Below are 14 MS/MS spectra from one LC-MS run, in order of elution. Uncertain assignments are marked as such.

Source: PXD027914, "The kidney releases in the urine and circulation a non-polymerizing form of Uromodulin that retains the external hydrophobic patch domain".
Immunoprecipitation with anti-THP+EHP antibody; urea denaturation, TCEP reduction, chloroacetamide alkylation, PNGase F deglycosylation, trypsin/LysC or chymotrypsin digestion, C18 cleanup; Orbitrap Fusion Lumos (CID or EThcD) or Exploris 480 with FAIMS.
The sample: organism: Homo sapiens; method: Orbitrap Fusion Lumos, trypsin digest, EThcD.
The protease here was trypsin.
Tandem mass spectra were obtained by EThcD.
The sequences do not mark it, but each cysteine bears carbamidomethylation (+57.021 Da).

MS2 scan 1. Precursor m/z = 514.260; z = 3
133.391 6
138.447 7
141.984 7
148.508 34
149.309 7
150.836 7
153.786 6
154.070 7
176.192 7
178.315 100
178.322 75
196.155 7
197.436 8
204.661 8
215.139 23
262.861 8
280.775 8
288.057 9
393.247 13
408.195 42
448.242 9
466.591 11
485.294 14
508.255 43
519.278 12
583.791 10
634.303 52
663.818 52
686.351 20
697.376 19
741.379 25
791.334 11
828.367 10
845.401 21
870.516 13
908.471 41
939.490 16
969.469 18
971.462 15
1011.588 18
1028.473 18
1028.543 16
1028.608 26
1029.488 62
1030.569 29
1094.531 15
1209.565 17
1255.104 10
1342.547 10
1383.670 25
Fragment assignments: 663.818 [y12++] | 485.294 [z4] | 697.376 [z6 +DP] | 908.471 [z8 +NP] | 1094.531 [z10 +AD] | 1209.565 [z11 +D] | 215.139 [b2 +TL] | 828.367 [b8] | 448.242 [c4] | 519.278 [c5 +A] | 634.303 [c6 +D] | 845.401 [c8 +NP] | 1383.670 [c13] | 508.255 [precursor-H2O+++]
ID: TLTDADNPDPKPTR - 99%
Monoisotopic mass: 1539.7529 Da

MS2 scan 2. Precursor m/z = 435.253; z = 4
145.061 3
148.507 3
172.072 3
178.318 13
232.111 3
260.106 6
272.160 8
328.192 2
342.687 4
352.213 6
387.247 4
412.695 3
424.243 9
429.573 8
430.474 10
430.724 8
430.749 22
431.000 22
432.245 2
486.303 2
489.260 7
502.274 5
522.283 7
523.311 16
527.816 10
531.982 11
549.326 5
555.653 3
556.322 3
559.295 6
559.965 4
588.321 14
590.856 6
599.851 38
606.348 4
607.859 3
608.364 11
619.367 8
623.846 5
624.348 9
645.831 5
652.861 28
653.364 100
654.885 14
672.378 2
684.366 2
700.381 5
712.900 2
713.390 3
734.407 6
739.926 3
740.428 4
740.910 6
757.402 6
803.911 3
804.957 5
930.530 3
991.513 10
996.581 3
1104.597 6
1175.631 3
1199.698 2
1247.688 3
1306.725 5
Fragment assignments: 527.816 [y11++] | 352.213 [y11+++] | 531.982 [y16+++] | 502.274 [z5] | 559.295 [z6 +G] | 672.378 [z7 +I] | 739.926 [z15++] | 555.653 [z17+++ +SV] | 145.061 [b2 +GS] | 684.366 [b7] | 342.687 [b7++] | 486.303 [c5] | 996.581 [c10] | 590.856 [c12++ +AI] | 619.367 [c13++ +G] | 654.885 [c14++ +A] | 740.910 [c16++ +DG] | 804.957 [c17++ +K] | 432.245 [z4+H] | 700.381 [c7-H] | 430.749 [precursor-H2O++++] | 431.000 [precursor-NH3++++] | 740.428 [z15++ 13C]
ID: GSVKPNTPVVAIGADGKK - 99%
Monoisotopic mass: 1736.9785 Da

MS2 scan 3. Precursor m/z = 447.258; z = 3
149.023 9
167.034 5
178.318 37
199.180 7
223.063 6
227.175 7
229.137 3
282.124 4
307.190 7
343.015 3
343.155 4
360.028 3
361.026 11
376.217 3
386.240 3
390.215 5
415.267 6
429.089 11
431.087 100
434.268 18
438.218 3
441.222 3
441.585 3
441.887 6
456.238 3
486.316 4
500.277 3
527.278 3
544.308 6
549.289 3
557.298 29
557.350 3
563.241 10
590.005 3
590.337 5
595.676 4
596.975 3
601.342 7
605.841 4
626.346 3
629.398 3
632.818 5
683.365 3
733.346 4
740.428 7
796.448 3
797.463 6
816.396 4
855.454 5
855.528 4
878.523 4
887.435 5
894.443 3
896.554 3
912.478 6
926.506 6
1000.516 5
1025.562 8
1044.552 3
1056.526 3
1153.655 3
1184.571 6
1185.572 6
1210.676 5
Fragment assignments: 500.277 [y10++] | 557.298 [y11++ +N] | 486.316 [z5] | 601.342 [z6 +D] | 797.463 [z8 +VP] | 926.506 [z9 +E] | 549.289 [z11++ +NG] | 227.175 [b2 +II] | 527.278 [b5 +NGE] | 626.346 [b6 +V] | 415.267 [c4] | 544.308 [c5 +E] | 740.428 [c7 +VP] | 855.454 [c8 +D] | 912.478 [c9 +G] | 1025.562 [c10 +L] | 1153.655 [c11 +K] | 1210.676 [c12 +G] | 605.841 [c12++] | 796.448 [y8-NH3] | 199.180 [a2] | 441.585 [precursor-NH3+++]
ID: IINGEVPDGLKGK - 99%
Monoisotopic mass: 1338.7507 Da

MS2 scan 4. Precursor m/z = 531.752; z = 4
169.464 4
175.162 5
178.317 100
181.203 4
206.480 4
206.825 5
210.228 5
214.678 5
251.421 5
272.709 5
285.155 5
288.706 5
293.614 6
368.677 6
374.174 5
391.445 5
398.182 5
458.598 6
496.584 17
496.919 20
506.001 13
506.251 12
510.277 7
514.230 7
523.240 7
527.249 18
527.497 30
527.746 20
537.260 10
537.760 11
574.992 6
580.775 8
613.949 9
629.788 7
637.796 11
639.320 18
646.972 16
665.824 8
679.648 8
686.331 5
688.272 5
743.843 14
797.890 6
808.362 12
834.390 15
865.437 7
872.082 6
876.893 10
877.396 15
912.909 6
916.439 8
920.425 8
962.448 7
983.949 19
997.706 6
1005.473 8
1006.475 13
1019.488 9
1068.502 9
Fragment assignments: 537.260 [y9++] | 580.775 [y10++ +S] | 637.796 [y11++ +N] | 920.425 [y16++] | 613.949 [y16+++] | 646.972 [y17+++ +V] | 398.182 [z7++] | 629.788 [z11++] | 686.331 [z12++ +L] | 743.843 [z13++ +D] | 808.362 [z14++ +E] | 876.893 [z15++ +H] | 679.648 [z18+++ +NVA] | 285.155 [b3 +ANV] | 510.277 [c5] | 639.320 [c6 +E] | 1068.502 [c10] | 665.824 [c12++ +YV] | 834.390 [c15++ +EHA] | 983.949 [c18++ +NGQ] | 527.497 [precursor-NH3++++] | 527.746 [precursor-NH3++++ 13C] | 537.760 [y9++ 13C] | 877.396 [z15++ 13C]
ID: ANVAHEDLNSYVEHANGQR - 99%
Monoisotopic mass: 2122.9780 Da

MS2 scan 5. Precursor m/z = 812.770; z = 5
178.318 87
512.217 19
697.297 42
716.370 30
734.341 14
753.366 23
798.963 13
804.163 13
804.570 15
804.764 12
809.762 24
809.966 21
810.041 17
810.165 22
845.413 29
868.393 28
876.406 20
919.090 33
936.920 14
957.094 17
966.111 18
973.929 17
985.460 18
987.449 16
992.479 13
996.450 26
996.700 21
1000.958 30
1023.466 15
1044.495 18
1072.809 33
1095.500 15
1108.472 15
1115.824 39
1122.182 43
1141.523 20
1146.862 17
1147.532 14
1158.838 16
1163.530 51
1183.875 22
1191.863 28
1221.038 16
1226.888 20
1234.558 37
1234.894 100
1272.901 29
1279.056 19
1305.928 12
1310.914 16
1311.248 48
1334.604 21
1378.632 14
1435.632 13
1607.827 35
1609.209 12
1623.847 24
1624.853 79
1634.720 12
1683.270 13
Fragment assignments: 876.406 [y15++] | 1044.495 [y18++ +AKH] | 716.370 [z6] | 845.413 [z7 +E] | 992.479 [z8 +F] | 753.366 [z13++] | 868.393 [z15++ +DD] | 936.920 [z16++ +H] | 734.341 [z19+++ +EAK] | 966.111 [z26+++] | 1023.466 [z28+++ +DG] | 1122.182 [z31+++ +QPA] | 1183.875 [z33+++ +QG] | 1226.888 [z34+++ +E] | 512.217 [c4] | 697.297 [c6 +QG] | 1108.472 [c10] | 1435.632 [c14] | 1634.720 [c16 +QA] | 1163.530 [c22++] | 1221.038 [c23++ +D] | 957.094 [c27+++] | 1072.809 [c30+++ +AEF] | 1115.824 [c31+++ +E] | 1158.838 [c32+++ +E] | 1191.863 [c33+++ +V] | 1234.558 [c34+++ +K] | 1272.901 [c35+++ +D] | 1310.914 [c36+++ +N] | 1234.894 [c34+++ 13C] | 1311.248 [c36+++ 13C]
ID: MYAEQGQPADGAAQQAEPEAKHDDVVDAEFEEVKDNK - 99%
Monoisotopic mass: 4058.8076 Da

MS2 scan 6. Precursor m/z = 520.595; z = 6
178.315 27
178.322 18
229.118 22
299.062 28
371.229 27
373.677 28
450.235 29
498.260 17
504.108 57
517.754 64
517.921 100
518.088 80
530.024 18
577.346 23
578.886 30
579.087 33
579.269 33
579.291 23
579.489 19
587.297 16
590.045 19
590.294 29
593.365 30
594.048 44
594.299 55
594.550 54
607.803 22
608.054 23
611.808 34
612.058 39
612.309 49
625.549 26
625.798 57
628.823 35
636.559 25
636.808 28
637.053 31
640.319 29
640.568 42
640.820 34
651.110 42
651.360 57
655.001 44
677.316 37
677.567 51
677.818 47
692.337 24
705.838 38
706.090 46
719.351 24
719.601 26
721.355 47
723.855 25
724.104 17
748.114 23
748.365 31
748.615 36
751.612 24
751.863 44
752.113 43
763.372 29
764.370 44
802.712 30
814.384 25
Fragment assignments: 593.365 [y5] | 587.297 [y11++] | 577.346 [z5] | 579.291 [z11++] | 628.823 [z12++ +V] | 498.260 [z14+++ +VH] | 229.118 [b2 +VE] | 692.337 [c6] | 763.372 [c7 +A] | 579.269 [c10++ +QEH] | 814.384 [c14++] | 721.355 [c20+++] | 764.370 [c21+++ +E] | 802.712 [c22+++ +D] | 517.754 [precursor-NH3^6] | 517.921 [precursor-NH3^6 13C] | 518.088 [precursor-NH3^6 13C2]
ID: VEAFNNAQEHFVSHVHVGAAEDHYLAVK - 90%
Monoisotopic mass: 3117.5057 Da

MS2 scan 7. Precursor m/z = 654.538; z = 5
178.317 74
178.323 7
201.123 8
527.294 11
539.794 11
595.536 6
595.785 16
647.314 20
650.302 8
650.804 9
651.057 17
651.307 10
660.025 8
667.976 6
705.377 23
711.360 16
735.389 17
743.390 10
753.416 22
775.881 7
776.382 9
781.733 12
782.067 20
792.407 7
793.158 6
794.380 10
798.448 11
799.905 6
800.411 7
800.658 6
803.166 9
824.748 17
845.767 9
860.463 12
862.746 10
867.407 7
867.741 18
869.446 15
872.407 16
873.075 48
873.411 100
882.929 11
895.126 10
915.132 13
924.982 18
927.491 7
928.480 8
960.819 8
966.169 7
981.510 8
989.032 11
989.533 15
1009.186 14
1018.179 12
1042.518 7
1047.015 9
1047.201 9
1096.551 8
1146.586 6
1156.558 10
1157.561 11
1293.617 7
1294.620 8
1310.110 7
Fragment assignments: 798.448 [z7] | 927.491 [z8 +E] | 1042.518 [z9 +D] | 1156.558 [z10 +N] | 1293.617 [z11 +H] | 711.360 [z12++ +K] | 775.881 [z13++ +E] | 882.929 [z15++ +DV] | 1047.015 [z18++ +QVT] | 1096.551 [z19++ +V] | 845.767 [z22+++ +MLV] | 869.446 [z23+++ +A] | 915.132 [z24+++ +H] | 960.819 [z25+++ +H] | 1018.179 [z27+++ +TA] | 201.123 [b2 +SL] | 527.294 [c5] | 735.389 [c7 +HA] | 539.794 [c10++ +MLV] | 753.416 [c14++] | 860.463 [c16++ +DV] | 924.982 [c17++ +E] | 989.032 [c18++ +K] | 705.377 [c19+++ +H] | 743.390 [c20+++ +N] | 781.733 [c21+++ +D] | 824.748 [c22+++ +E] | 928.480 [c25+++ +IPT] | 1009.186 [c27+++ +IE] | 1047.201 [c28+++ +N] | 1157.561 [z10+H] | 1294.620 [z11+H] | 776.382 [z13++ 13C] | 782.067 [c21+++ 13C] | 989.533 [c18++ 13C]
ID: SLTAHHAMLVVQVTDVEKHNDEIPTIENK - 99%
Monoisotopic mass: 3267.6558 Da

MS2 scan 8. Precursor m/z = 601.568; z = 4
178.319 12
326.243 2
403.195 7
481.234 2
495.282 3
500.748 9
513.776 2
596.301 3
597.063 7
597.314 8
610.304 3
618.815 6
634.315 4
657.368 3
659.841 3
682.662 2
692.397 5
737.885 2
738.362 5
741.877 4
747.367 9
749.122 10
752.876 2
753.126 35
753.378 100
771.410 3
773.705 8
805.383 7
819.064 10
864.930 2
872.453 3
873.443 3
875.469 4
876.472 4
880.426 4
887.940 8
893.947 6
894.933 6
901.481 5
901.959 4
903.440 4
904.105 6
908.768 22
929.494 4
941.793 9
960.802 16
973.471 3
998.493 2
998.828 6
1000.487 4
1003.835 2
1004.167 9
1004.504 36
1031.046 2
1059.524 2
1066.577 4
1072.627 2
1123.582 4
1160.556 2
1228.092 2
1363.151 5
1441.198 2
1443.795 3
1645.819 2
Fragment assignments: 610.304 [y11++] | 659.841 [y12++ +V] | 737.885 [y14++ +GV] | 481.234 [z9++] | 1059.524 [z20++] | 929.494 [b8] | 771.410 [b14++] | 1443.795 [c13] | 1123.582 [c21++] | 597.063 [precursor-H2O++++] | 597.314 [precursor-NH3++++]
ID: IRDQLTAMGVVLEDGKGGTTWR - 90%
Monoisotopic mass: 2402.2376 Da

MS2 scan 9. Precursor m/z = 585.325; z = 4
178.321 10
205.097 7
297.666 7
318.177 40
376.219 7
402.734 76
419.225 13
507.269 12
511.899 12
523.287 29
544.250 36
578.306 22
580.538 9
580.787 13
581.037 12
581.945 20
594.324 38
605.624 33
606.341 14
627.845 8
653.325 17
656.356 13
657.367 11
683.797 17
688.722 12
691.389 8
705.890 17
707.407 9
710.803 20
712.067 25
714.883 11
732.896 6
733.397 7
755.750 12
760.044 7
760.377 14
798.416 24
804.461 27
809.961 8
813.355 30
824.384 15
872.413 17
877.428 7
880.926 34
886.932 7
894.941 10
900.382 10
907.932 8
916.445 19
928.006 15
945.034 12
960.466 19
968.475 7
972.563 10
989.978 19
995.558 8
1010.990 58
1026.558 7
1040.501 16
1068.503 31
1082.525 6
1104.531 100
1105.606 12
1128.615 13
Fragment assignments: 712.067 [y22+++] | 1026.558 [z10] | 606.341 [z12++ +KG] | 945.034 [z19++] | 995.558 [z20++ +T] | 755.750 [z23+++ +FAG] | 205.097 [b2 +GF] | 1128.615 [c12] | 657.367 [c14++ +KG] | 714.883 [c15++ +D] | 928.006 [c19++]
ID: GFAGTLASGIVHKGDEVVVLPSGK - 90%
Monoisotopic mass: 2337.2692 Da

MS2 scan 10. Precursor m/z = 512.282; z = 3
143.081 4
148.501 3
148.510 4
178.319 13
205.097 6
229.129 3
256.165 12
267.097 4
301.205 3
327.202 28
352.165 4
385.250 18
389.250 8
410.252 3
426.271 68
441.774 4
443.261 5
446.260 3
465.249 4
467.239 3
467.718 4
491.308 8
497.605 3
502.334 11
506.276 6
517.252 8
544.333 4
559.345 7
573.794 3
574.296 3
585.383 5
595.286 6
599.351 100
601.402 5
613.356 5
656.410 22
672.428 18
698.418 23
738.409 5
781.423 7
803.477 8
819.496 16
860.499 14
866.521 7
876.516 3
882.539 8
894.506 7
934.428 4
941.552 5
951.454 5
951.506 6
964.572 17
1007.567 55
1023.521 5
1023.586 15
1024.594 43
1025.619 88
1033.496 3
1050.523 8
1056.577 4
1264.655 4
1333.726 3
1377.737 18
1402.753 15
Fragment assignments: 389.250 [y3 +TLR] | 502.334 [y4 +L] | 601.402 [y5 +V] | 301.205 [y5++] | 385.250 [y7++ +PA] | 585.383 [z5] | 941.552 [z9] | 1056.577 [z10 +D] | 934.428 [b8] | 1033.496 [b9 +V] | 595.286 [c4] | 951.454 [c8] | 1050.523 [c9 +V] | 1264.655 [c11 +LT] | 1377.737 [c12 +L] | 1333.726 [z12+H] | 506.276 [precursor-H2O+++]
ID: WLYDSTPAVLTLR - 90%; alternatively WIYDSTPAVLTLR - 10%
Leucine and isoleucine cannot be told apart here.
Monoisotopic mass: 1533.8191 Da
Probably co-isolated: FGFLLDALK (2+), giving 205.097 [b2] | 352.165 [b3] | 446.260 [y4] | 465.249 [b4] | 559.345 [y5] | 672.428 [y6] | 819.496 [y7] | 876.516 [y8]

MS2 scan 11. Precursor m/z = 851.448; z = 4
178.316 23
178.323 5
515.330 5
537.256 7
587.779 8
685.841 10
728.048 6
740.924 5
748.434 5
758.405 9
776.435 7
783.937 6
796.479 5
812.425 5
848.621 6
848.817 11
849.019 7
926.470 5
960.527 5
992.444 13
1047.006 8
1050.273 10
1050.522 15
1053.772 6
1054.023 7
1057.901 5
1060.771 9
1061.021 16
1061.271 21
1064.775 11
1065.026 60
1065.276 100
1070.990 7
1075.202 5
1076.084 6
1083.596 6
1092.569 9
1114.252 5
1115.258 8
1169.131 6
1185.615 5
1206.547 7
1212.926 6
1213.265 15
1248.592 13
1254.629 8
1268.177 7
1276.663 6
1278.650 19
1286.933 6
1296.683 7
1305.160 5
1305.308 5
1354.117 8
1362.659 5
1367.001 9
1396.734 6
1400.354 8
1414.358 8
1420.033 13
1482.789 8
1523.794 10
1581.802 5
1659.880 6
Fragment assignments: 748.434 [y14++] | 1083.596 [y21++] | 796.479 [z7] | 783.937 [z15++] | 1296.683 [z25++] | 812.425 [c8] | 1254.629 [c12]
ID: TDHAGIVTAWNAEAGQVVSAGQQVVTLARPDIK - 60%; alternatively another sequence or form - 40%

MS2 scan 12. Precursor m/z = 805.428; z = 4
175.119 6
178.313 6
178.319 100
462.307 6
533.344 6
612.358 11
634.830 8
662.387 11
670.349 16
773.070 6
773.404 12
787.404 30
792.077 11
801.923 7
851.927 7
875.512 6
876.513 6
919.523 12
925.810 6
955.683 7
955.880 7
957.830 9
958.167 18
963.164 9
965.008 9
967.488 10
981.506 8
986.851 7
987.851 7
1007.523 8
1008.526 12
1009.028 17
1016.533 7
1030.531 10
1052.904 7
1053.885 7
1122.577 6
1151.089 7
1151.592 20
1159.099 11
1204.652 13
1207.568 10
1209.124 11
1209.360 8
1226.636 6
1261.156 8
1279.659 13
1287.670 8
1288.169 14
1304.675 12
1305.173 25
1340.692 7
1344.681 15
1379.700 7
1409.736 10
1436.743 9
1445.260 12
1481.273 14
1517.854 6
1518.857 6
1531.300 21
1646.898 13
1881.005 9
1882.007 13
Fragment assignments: 175.119 [y1 +R] | 1016.533 [y19++] | 1159.099 [y22++ +GVE] | 773.070 [y22+++] | 792.077 [y23+++ +G] | 1287.670 [y25++ +SL] | 963.164 [y28+++ +LAE] | 986.851 [y29+++ +A] | 612.358 [z6] | 1008.526 [z10] | 634.830 [z12++ +IM[Oxidation]] | 670.349 [z13++ +A] | 1436.743 [z14 +P] | 787.404 [z15++ +H] | 851.927 [z16++ +E] | 965.008 [z18++ +LI] | 1122.577 [z21++ +VES] | 1151.089 [z22++ +G] | 1279.659 [z25++ +SLG] | 1379.700 [z27++ +AE] | 957.830 [z28+++ +L] | 981.506 [z29+++ +A] | 1030.531 [z30+++ +F] | 958.167 [b28+++] | 462.307 [c4] | 533.344 [c5 +A] | 662.387 [c6 +E] | 919.523 [c9 +SLG] | 1204.652 [c12 +GVE] | 1517.854 [c15 +SLI] | 1646.898 [c16 +E] | 1881.005 [c18 +HP] | 1261.156 [c24++] | 1304.675 [c25++ +S] | 1409.736 [c27++ +IP] | 1445.260 [c28++ +A] | 1531.300 [c30++ +AT] | 1007.523 [y10-NH3] | 1340.692 [z13+H] | 773.404 [y22+++ 13C] | 1288.169 [y25++ 13C] | 1305.173 [c25++ 13C] | 1518.857 [c15 13C] | 1882.007 [c18 13C]
ID: IFALAESLGGVESLIEHPAIM[Oxidation]THASIPAATR - 75%; alternatively LFALAESLGGVESLIEHPAIM[Oxidation]THASIPAATR - 25%
Leucine and isoleucine cannot be told apart here.

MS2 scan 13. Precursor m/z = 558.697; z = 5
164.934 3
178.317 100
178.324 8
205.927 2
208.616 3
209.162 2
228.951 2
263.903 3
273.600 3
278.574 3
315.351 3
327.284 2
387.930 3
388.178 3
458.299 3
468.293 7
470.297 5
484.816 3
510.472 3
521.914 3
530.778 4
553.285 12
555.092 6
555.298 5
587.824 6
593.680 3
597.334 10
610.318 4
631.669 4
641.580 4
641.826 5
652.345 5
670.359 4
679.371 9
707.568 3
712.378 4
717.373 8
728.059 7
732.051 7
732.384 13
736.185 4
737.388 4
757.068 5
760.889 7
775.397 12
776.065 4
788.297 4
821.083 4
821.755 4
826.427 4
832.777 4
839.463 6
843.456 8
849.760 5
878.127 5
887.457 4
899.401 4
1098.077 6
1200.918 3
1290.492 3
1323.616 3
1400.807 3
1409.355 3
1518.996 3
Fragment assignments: 530.778 [y10++] | 737.388 [y20+++] | 610.318 [z6] | 679.371 [z13++] | 843.456 [z16++ +QIS] | 732.051 [z20+++] | 849.760 [z23+++ +SHE] | 887.457 [z24+++ +I] | 468.293 [c4] | 597.334 [c5 +E] | 839.463 [c7 +EI] | 553.285 [c9++ +EH] | 717.373 [c12++ +QIS] | 760.889 [c13++ +S] | 878.127 [c24+++] | 209.162 [b2-H2O] | 555.092 [precursor-H2O^5] | 732.384 [z20+++ 13C]
ID: IISHEEIEHQISSILTGLYSLGGHR - 90%
Monoisotopic mass: 2788.4508 Da

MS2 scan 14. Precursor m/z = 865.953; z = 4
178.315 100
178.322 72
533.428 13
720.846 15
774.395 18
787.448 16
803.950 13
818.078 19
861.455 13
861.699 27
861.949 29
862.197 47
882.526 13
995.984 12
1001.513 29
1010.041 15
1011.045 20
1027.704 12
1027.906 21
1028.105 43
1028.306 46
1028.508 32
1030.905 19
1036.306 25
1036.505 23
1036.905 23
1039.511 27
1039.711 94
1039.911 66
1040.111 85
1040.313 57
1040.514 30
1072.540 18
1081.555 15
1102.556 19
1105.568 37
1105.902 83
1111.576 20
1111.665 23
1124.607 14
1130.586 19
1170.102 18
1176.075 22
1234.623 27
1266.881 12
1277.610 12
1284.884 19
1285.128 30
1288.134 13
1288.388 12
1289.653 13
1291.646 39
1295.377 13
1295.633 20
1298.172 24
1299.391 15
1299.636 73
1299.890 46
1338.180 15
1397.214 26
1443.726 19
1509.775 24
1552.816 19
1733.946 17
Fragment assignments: 1124.607 [z10] | 1443.726 [z13 +DGF] | 1102.556 [z20++] | 1176.075 [z21++ +M[Oxidation]] | 1338.180 [z24++ +KPV] | 774.395 [b21+++] | 1039.511 [b28+++] | 1072.540 [b29+++ +V] | 1105.568 [b30+++ +V] | 787.448 [c7] | 1111.665 [c10 +KPV] | 1010.041 [c18++] | 1509.775 [c27++] | 882.526 [z8+H] | 861.455 [precursor-H2O++++] | 861.699 [precursor-NH3++++] | 861.949 [precursor-NH3++++ 13C] | 862.197 [precursor-NH3++++ 13C2] | 1105.902 [b30+++ 13C]
ID: GFHLLTTKPVM[Oxidation]YIANVAEDGFENNPLLDVVK - 90%
Monoisotopic mass: 3459.7748 Da